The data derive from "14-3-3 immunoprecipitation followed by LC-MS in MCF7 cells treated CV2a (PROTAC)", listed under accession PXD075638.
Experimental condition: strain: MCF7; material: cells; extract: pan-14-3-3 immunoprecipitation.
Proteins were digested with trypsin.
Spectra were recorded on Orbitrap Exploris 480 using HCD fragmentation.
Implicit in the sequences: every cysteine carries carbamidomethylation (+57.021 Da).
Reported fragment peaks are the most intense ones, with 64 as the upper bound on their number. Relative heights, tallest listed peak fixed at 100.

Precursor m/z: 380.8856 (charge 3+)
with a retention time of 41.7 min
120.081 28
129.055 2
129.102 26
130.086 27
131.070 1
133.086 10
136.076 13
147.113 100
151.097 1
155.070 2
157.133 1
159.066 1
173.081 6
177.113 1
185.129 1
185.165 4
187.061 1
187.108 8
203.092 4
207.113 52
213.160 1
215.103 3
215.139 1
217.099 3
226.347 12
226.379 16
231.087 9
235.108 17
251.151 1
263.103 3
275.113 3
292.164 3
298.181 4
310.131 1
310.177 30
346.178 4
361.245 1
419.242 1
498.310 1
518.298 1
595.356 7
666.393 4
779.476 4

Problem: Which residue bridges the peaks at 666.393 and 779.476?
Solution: The difference is 113.083, which corresponds to leucine or isoleucine (L/I), residue mass 113.084.

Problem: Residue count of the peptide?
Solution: Peptide length = 10 residues.

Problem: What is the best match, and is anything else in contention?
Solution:
1) FDVLAPHLTK | 99%

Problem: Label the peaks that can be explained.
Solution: y1 (147.11); y3 (361.25); y5 (595.36); y5++ (298.18); y6 (666.39); y7 (779.48); b2 (263.10); y1-H2O (129.10); y1-NH3 (130.09); a2 (235.11); int LA-CO (157.13); int LA (185.13); int VL-CO (185.17); int DV-CO (187.11); int VL (213.16); int DV (215.10); int LT (215.14); int HL (251.15); int LAPH (419.24); imm. F (120.08)

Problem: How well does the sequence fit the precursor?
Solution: The m/z calculates to 380.8852, so the error is +0.9 ppm.

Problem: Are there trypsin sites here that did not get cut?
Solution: Missed cleavages: none.

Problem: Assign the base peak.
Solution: For m/z 147.113, the assignment is y1: the last residue (K), charge 1+.